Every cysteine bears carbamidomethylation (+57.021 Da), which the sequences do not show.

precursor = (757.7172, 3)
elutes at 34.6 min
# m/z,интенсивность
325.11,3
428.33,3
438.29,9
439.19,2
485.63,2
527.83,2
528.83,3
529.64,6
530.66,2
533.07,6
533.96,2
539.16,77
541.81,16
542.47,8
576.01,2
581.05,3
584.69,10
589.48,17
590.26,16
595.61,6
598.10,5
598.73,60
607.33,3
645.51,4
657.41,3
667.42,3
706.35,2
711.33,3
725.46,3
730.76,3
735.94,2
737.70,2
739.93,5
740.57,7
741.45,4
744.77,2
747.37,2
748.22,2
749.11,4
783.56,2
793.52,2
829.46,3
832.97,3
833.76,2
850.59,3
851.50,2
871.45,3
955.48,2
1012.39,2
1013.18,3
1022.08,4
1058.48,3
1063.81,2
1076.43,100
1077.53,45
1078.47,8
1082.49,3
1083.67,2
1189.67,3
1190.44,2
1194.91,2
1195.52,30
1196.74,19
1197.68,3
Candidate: TQTKGEIPNLLPEGSVDEDTK (firm)
Chemical formula: C96H159N25O38; Explained intensity: 65%; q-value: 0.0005; Protein: Plasminogen activator inhibitor 2, macrophage (Serpinb2, P12388); Precursor neutral mass: 2270.130 Da; Stretches of unproven order: T1-L10, P12-E13, D17-K21
Peak annotations:
y10²⁺	539.16
b10²⁺	541.81
b11-H2O²⁺	589.48
b11²⁺	598.73
y5	607.33
y6	706.35
b13²⁺	711.33
b14²⁺	739.93
b16²⁺	832.97
y10	1076.43
y10+i	1077.53
b10	1082.49
b10+i	1083.67
y11	1189.67
b11	1195.52

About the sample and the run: Taxonomy: Mus musculus. Peptides were generated by digestion with trypsin. Mass spectrometer used: LTQ Orbitrap. Fragment m/z values are accurate only to about 0.5.